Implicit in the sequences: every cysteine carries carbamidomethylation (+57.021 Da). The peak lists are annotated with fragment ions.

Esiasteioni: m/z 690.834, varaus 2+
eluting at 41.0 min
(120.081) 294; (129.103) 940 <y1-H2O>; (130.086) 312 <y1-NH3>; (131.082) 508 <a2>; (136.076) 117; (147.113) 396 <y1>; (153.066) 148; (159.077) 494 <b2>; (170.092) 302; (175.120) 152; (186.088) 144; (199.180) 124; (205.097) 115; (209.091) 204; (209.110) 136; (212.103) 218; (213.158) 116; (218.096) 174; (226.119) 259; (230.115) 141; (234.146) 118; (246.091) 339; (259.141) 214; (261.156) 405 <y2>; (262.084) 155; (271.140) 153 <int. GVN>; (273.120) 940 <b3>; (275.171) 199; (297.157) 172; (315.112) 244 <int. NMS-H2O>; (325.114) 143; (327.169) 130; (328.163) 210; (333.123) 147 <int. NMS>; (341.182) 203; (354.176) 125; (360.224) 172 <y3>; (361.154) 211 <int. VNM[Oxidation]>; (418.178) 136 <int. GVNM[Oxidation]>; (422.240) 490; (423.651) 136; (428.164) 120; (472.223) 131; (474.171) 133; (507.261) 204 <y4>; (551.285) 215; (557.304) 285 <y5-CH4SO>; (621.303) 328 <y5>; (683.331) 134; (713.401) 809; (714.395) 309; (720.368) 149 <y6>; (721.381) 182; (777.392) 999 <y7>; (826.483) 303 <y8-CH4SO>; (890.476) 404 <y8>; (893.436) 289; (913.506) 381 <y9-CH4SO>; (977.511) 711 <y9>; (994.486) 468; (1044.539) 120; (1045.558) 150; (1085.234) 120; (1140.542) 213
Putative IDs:
* SANMSIGVNM[Oxidation]VNK, 99%
Mods: oxidation on M10; Calculated mass: 1379.6537 Da; Bonds covered: 11 of 12; Residues the ladder does not order: S1-A2

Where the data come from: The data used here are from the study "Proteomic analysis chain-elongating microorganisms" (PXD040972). Sample conditions: organism: Clostridium kluyveri-dominated enrichment culture; material: cell pellet; medium: mineral medium. Digestion: trypsin. Which instrument and fragmentation? Q Exactive and HCD.